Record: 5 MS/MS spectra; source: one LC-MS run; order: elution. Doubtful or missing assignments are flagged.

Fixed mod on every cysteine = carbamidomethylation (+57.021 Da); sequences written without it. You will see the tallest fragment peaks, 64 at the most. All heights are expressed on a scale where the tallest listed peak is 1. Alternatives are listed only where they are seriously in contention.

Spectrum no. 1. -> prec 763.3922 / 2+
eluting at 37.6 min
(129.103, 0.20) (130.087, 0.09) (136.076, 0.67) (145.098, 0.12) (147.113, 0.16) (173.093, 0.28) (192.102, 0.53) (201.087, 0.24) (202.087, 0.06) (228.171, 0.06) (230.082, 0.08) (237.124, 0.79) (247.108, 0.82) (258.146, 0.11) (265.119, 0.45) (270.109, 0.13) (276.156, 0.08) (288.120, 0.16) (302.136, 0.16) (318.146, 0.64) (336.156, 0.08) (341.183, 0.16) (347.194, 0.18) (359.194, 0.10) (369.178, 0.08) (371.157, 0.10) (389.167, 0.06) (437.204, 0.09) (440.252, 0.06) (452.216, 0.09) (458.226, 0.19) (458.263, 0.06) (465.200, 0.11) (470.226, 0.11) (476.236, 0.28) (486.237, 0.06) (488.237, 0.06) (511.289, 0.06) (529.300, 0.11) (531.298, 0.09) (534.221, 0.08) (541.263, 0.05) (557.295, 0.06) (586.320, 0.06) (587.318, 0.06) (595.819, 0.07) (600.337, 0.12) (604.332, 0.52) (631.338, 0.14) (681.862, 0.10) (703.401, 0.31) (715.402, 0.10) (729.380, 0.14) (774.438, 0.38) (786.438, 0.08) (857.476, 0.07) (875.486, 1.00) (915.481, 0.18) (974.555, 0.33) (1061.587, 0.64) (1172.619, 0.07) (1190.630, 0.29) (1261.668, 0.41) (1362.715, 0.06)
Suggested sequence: YTAESVTAVKEAEK
Conf.: very high
Error: +1.8 ppm
Bonds covered: 13 of 13
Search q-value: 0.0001
Peaks accounted for:
(129.103, 0.20) [y1-H2O+] (130.087, 0.09) [y1-NH3+] (136.076, 0.67) [imm. Y] (145.098, 0.12) [internal-TA-CO] (147.113, 0.16) [y1+] (173.093, 0.28) [internal-TA] (192.102, 0.53) [?] (201.087, 0.24) [internal-AE] (202.087, 0.06) [?] (228.171, 0.06) [internal-VK] (230.082, 0.08) [?] (237.124, 0.79) [a2+] (247.108, 0.82) [b2-H2O+] (258.146, 0.11) [y2-H2O+] (265.119, 0.45) [b2+] (270.109, 0.13) [internal-AES-H2O] (276.156, 0.08) [y2+] (288.120, 0.16) [internal-AES] (302.136, 0.16) [internal-TAE] (318.146, 0.64) [b3-H2O+] (336.156, 0.08) [b3+] (341.183, 0.16) [?] (347.194, 0.18) [y3+] (359.194, 0.10) [internal-SVTA] (369.178, 0.08) [?] (371.157, 0.10) [?] (389.167, 0.06) [internal-TAES] (437.204, 0.09) [a4+] (440.252, 0.06) [?] (452.216, 0.09) [?] (458.226, 0.19) [y4-H2O+] (458.263, 0.06) [?] (465.200, 0.11) [b4+] (470.226, 0.11) [?] (476.236, 0.28) [y4+] (486.237, 0.06) [?] (488.237, 0.06) [?] (511.289, 0.06) [?] (529.300, 0.11) [?] (531.298, 0.09) [y10++] (534.221, 0.08) [b5-H2O+] (541.263, 0.05) [?] (557.295, 0.06) [?] (586.320, 0.06) [y5-H2O+] (587.318, 0.06) [?] (595.819, 0.07) [y11++] (600.337, 0.12) [?] (604.332, 0.52) [y5+] (631.338, 0.14) [y12++] (681.862, 0.10) [y13++] (703.401, 0.31) [y6+] (715.402, 0.10) [?] (729.380, 0.14) [?] (774.438, 0.38) [y7+] (786.438, 0.08) [?] (857.476, 0.07) [y8-H2O+] (875.486, 1.00) [y8+] (915.481, 0.18) [?] (974.555, 0.33) [y9+] (1061.587, 0.64) [y10+] (1172.619, 0.07) [y11-H2O+] (1190.630, 0.29) [y11+] (1261.668, 0.41) [y12+] (1362.715, 0.06) [y13+]

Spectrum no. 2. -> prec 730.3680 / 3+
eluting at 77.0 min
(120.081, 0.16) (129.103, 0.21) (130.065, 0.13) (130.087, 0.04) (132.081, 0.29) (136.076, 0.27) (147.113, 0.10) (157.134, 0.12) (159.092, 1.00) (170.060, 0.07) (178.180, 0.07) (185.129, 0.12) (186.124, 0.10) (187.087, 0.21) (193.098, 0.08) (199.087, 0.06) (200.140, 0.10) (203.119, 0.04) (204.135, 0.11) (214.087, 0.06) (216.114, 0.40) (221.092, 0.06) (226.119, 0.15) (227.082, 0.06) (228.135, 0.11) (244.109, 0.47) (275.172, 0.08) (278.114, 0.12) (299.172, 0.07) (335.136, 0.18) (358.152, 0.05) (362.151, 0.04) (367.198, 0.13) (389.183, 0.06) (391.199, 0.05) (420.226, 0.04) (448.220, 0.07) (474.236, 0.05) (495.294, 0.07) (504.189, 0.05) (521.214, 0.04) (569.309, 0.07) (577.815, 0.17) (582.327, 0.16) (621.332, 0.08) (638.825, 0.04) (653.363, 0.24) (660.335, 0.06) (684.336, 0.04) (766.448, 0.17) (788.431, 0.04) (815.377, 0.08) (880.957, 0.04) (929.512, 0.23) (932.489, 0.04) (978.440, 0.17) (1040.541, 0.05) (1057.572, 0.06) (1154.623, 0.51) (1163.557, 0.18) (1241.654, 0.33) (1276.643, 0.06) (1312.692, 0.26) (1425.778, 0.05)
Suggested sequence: GWWGYNLASPQYLASKGYK
Conf.: high
Error: +3.6 ppm
Bonds covered: 13 of 18
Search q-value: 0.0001
Peaks accounted for:
(120.081, 0.16) [?] (129.103, 0.21) [y1-H2O+] (130.065, 0.13) [?] (130.087, 0.04) [y1-NH3+] (132.081, 0.29) [?] (136.076, 0.27) [imm. Y] (147.113, 0.10) [y1+] (157.134, 0.12) [internal-LA-CO] (159.092, 1.00) [imm. W] (170.060, 0.07) [?] (178.180, 0.07) [?] (185.129, 0.12) [internal-LA] (186.124, 0.10) [internal-KG] (187.087, 0.21) [?] (193.098, 0.08) [internal-GY-CO] (199.087, 0.06) [?] (200.140, 0.10) [internal-NL-CO] (203.119, 0.04) [?] (204.135, 0.11) [?] (214.087, 0.06) [?] (216.114, 0.40) [a2+] (221.092, 0.06) [internal-GY] (226.119, 0.15) [internal-PQ] (227.082, 0.06) [?] (228.135, 0.11) [internal-NL] (244.109, 0.47) [b2+] (275.172, 0.08) [?] (278.114, 0.12) [internal-YN] (299.172, 0.07) [internal-NLA] (335.136, 0.18) [internal-GYN] (358.152, 0.05) [?] (362.151, 0.04) [?] (367.198, 0.13) [y3+] (389.183, 0.06) [internal-PQY] (391.199, 0.05) [internal-YNL] (420.226, 0.04) [?] (448.220, 0.07) [internal-GYNL] (474.236, 0.05) [?] (495.294, 0.07) [y4+] (504.189, 0.05) [?] (521.214, 0.04) [internal-WGYN] (569.309, 0.07) [?] (577.815, 0.17) [y10++] (582.327, 0.16) [y5+] (621.332, 0.08) [y11++] (638.825, 0.04) [?] (653.363, 0.24) [y6+] (660.335, 0.06) [internal-PQYLAS] (684.336, 0.04) [?] (766.448, 0.17) [y7+] (788.431, 0.04) [?] (815.377, 0.08) [?] (880.957, 0.04) [?] (929.512, 0.23) [y8+] (932.489, 0.04) [?] (978.440, 0.17) [?] (1040.541, 0.05) [y9-NH3+] (1057.572, 0.06) [y9+] (1154.623, 0.51) [y10+] (1163.557, 0.18) [?] (1241.654, 0.33) [y11+] (1276.643, 0.06) [?] (1312.692, 0.26) [y12+] (1425.778, 0.05) [y13+]

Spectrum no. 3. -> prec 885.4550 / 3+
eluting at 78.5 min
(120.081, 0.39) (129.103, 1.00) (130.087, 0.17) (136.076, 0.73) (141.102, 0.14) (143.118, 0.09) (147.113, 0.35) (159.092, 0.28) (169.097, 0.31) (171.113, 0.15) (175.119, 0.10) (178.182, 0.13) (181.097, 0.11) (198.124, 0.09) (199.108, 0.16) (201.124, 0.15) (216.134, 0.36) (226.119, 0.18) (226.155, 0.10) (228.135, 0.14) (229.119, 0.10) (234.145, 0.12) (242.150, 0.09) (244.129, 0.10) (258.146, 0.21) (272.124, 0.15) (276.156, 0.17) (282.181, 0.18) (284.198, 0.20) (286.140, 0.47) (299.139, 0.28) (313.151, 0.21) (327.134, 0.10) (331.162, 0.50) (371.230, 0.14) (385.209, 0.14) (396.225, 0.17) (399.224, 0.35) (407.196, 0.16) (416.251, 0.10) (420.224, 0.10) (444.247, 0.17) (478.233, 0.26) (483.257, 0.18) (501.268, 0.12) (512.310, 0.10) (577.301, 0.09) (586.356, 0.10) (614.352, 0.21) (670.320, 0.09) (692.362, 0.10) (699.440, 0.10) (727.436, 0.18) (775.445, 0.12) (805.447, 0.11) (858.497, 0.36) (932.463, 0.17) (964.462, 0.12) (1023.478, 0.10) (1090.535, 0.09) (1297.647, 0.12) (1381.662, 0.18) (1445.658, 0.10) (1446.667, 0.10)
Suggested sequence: SKDIGLIPAINSPGHMDAM[Oxidation]LVAMEK
Conf.: high
Alternative assignments: SKDIGLIPAINSPGHM[Oxidation]DAMLVAMEK - very low
Same sequence; the site is what is uncertain.
Error: +5.8 ppm
Bonds covered: 13 of 24
Peaks accounted for under the best match:
(120.081, 0.39) [?] (129.103, 1.00) [y1-H2O+] (130.087, 0.17) [y1-NH3+] (136.076, 0.73) [?] (141.102, 0.14) [?] (143.118, 0.09) [?] (147.113, 0.35) [y1+] (159.092, 0.28) [?] (169.097, 0.31) [?] (171.113, 0.15) [?] (175.119, 0.10) [?] (178.182, 0.13) [?] (181.097, 0.11) [?] (198.124, 0.09) [b2-H2O+] (199.108, 0.16) [b2-NH3+] (201.124, 0.15) [?] (216.134, 0.36) [b2+] (226.119, 0.18) [?] (226.155, 0.10) [?] (228.135, 0.14) [?] (229.119, 0.10) [?] (234.145, 0.12) [?] (242.150, 0.09) [?] (244.129, 0.10) [?] (258.146, 0.21) [y2-H2O+] (272.124, 0.15) [?] (276.156, 0.17) [y2+] (282.181, 0.18) [internal-IPA] (284.198, 0.20) [internal-IGL] (286.140, 0.47) [internal-DIG] (299.139, 0.28) [?] (313.151, 0.21) [b3-H2O+] (327.134, 0.10) [?] (331.162, 0.50) [b3+] (371.230, 0.14) [?] (385.209, 0.14) [?] (396.225, 0.17) [internal-PAIN] (399.224, 0.35) [internal-DIGL] (407.196, 0.16) [y3+] (416.251, 0.10) [a4+] (420.224, 0.10) [?] (444.247, 0.17) [b4+] (478.233, 0.26) [y4+] (483.257, 0.18) [b5-H2O+] (501.268, 0.12) [b5+] (512.310, 0.10) [?] (577.301, 0.09) [y5+] (586.356, 0.10) [a6+] (614.352, 0.21) [b6+] (670.320, 0.09) [?] (692.362, 0.10) [?] (699.440, 0.10) [a7+] (727.436, 0.18) [b7+] (775.445, 0.12) [?] (805.447, 0.11) [?] (858.497, 0.36) [?] (932.463, 0.17) [y18-CH4SO++] (964.462, 0.12) [y18++] (1023.478, 0.10) [y9+] (1090.535, 0.09) [y10-CH4SO+] (1297.647, 0.12) [?] (1381.662, 0.18) [y13-CH4SO+] (1445.658, 0.10) [y13+] (1446.667, 0.10) [y13+ isotope]

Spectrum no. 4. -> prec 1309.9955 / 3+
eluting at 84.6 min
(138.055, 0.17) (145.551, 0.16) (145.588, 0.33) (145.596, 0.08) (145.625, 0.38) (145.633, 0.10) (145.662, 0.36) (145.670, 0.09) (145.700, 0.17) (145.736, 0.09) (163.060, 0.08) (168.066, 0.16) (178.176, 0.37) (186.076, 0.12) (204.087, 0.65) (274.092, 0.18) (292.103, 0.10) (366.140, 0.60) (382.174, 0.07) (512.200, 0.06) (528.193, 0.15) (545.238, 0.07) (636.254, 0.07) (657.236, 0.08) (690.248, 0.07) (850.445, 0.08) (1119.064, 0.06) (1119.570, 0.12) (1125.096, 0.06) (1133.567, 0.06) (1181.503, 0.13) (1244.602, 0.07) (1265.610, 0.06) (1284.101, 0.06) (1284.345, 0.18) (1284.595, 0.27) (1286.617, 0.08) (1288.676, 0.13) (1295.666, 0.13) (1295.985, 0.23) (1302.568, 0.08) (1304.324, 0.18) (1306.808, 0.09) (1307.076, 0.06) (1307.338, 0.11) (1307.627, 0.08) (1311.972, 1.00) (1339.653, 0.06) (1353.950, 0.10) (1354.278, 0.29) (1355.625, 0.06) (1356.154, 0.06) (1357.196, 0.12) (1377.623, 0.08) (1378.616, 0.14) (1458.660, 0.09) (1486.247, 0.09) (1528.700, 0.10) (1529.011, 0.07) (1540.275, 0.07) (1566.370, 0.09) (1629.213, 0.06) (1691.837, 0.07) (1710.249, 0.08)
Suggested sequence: TPFNQLASTKYPEVDLPTVGSM[Oxidation]LSIWADRPSAEYK
Conf.: low
Peaks accounted for:
(138.055, 0.17) [?] (145.551, 0.16) [?] (145.588, 0.33) [?] (145.596, 0.08) [?] (145.625, 0.38) [?] (145.633, 0.10) [?] (145.662, 0.36) [?] (145.670, 0.09) [?] (145.700, 0.17) [?] (145.736, 0.09) [?] (163.060, 0.08) [?] (168.066, 0.16) [?] (178.176, 0.37) [?] (186.076, 0.12) [?] (204.087, 0.65) [?] (274.092, 0.18) [?] (292.103, 0.10) [?] (366.140, 0.60) [?] (382.174, 0.07) [?] (512.200, 0.06) [?] (528.193, 0.15) [?] (545.238, 0.07) [?] (636.254, 0.07) [?] (657.236, 0.08) [?] (690.248, 0.07) [?] (850.445, 0.08) [y7+] (1119.064, 0.06) [y20++] (1119.570, 0.12) [y20++ isotope] (1125.096, 0.06) [?] (1133.567, 0.06) [?] (1181.503, 0.13) [?] (1244.602, 0.07) [b23-H2O++] (1265.610, 0.06) [?] (1284.101, 0.06) [?] (1284.345, 0.18) [?] (1284.595, 0.27) [?] (1286.617, 0.08) [?] (1288.676, 0.13) [?] (1295.666, 0.13) [?] (1295.985, 0.23) [?] (1302.568, 0.08) [?] (1304.324, 0.18) [precursor-NH3+++] (1306.808, 0.09) [?] (1307.076, 0.06) [?] (1307.338, 0.11) [?] (1307.627, 0.08) [?] (1311.972, 1.00) [?] (1339.653, 0.06) [?] (1353.950, 0.10) [?] (1354.278, 0.29) [?] (1355.625, 0.06) [?] (1356.154, 0.06) [?] (1357.196, 0.12) [?] (1377.623, 0.08) [?] (1378.616, 0.14) [?] (1458.660, 0.09) [?] (1486.247, 0.09) [?] (1528.700, 0.10) [?] (1529.011, 0.07) [?] (1540.275, 0.07) [?] (1566.370, 0.09) [?] (1629.213, 0.06) [?] (1691.837, 0.07) [b15+] (1710.249, 0.08) [?]

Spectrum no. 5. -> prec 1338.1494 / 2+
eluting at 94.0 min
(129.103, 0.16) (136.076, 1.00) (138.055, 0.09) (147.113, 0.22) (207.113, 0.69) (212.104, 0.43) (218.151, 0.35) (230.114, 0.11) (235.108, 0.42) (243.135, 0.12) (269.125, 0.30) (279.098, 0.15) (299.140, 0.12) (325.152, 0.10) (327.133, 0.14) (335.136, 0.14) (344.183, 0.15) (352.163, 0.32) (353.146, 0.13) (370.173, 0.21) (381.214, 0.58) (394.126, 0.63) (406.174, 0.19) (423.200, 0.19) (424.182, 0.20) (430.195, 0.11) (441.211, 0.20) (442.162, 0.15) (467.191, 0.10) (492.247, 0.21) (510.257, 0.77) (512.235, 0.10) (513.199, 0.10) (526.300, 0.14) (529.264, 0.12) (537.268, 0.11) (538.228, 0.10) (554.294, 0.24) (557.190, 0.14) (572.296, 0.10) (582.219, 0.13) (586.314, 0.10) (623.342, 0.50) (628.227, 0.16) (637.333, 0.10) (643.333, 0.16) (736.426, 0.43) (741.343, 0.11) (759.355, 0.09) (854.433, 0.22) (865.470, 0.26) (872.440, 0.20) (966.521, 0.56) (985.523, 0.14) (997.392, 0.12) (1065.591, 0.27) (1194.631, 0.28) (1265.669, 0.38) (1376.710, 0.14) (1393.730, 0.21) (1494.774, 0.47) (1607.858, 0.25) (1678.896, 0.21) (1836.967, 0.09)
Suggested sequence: AYYDDPNGTALTQAEVTELIEYAK
Conf.: very high
Error: +7.2 ppm
Bonds covered: 19 of 23
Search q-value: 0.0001
Peaks accounted for:
(129.103, 0.16) [y1-H2O+] (136.076, 1.00) [imm. Y] (138.055, 0.09) [?] (147.113, 0.22) [y1+] (207.113, 0.69) [a2+] (212.104, 0.43) [internal-PN] (218.151, 0.35) [y2+] (230.114, 0.11) [internal-TQ] (235.108, 0.42) [b2+] (243.135, 0.12) [internal-EL] (269.125, 0.30) [internal-PNG] (279.098, 0.15) [internal-YD] (299.140, 0.12) [internal-YY-CO] (325.152, 0.10) [?] (327.133, 0.14) [internal-YY] (335.136, 0.14) [?] (344.183, 0.15) [internal-TEL] (352.163, 0.32) [?] (353.146, 0.13) [?] (370.173, 0.21) [a3+] (381.214, 0.58) [y3+] (394.126, 0.63) [internal-YDD] (406.174, 0.19) [?] (423.200, 0.19) [?] (424.182, 0.20) [?] (430.195, 0.11) [internal-TQAE] (441.211, 0.20) [internal-PNGTA] (442.162, 0.15) [internal-YYD] (467.191, 0.10) [?] (492.247, 0.21) [y4-H2O+] (510.257, 0.77) [y4+] (512.235, 0.10) [?] (513.199, 0.10) [b4+] (526.300, 0.14) [?] (529.264, 0.12) [?] (537.268, 0.11) [?] (538.228, 0.10) [?] (554.294, 0.24) [internal-PNGTAL] (557.190, 0.14) [internal-YYDD] (572.296, 0.10) [?] (582.219, 0.13) [?] (586.314, 0.10) [?] (623.342, 0.50) [y5+] (628.227, 0.16) [b5+] (637.333, 0.10) [?] (643.333, 0.16) [?] (736.426, 0.43) [y6+] (741.343, 0.11) [?] (759.355, 0.09) [?] (854.433, 0.22) [?] (865.470, 0.26) [y7+] (872.440, 0.20) [?] (966.521, 0.56) [y8+] (985.523, 0.14) [?] (997.392, 0.12) [b9+] (1065.591, 0.27) [y9+] (1194.631, 0.28) [y10+] (1265.669, 0.38) [y11+] (1376.710, 0.14) [y12-NH3+] (1393.730, 0.21) [y12+] (1494.774, 0.47) [y13+] (1607.858, 0.25) [y14+] (1678.896, 0.21) [y15+] (1836.967, 0.09) [y17+]

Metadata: Proteolysis was carried out with trypsin. Spectra were acquired by HCD fragmentation; the instrument was Orbitrap Fusion Lumos.